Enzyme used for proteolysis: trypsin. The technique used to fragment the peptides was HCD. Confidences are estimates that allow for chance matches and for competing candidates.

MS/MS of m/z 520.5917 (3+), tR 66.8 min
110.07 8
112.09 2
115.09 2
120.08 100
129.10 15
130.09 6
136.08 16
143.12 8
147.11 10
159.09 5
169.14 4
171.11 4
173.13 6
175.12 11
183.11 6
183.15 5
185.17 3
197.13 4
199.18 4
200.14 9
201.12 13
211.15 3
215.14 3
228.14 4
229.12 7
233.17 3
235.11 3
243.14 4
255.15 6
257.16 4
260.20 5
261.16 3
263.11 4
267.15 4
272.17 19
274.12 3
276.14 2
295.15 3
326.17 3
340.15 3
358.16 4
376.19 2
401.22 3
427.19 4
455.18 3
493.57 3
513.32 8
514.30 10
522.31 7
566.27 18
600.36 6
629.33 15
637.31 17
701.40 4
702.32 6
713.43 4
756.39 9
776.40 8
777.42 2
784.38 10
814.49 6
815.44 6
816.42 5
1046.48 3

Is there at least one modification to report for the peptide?
No, none to report.

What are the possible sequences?
RFFDAFFDLEPR, very strong

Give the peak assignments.
y1 +R: 175.12
y2 +P: 272.17
y3 +E: 401.22
y4 +L: 514.30
y5 +D: 629.33
y6 +F: 776.40
b4: 566.27
b5 +A: 637.31
b6 +F: 784.38
b8 +FD: 1046.48
y2-NH3: 255.15
a6: 756.39
internal DL-CO: 201.12
internal LE-CO: 215.14
internal DL: 229.12
internal FD-CO: 235.11
internal LE: 243.14
internal FD: 263.11
internal FF-CO: 267.15
internal FF: 295.15
internal DLE-H2O: 340.15
internal DLE: 358.16
internal FDL: 376.19
Imm-R-NH3: 112.09
Imm-F: 120.08

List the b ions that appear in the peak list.
b4, b5, b6 and b8.

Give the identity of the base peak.
m/z 120.08 is assigned as Imm-F, that is, the immonium ion of phenylalanine.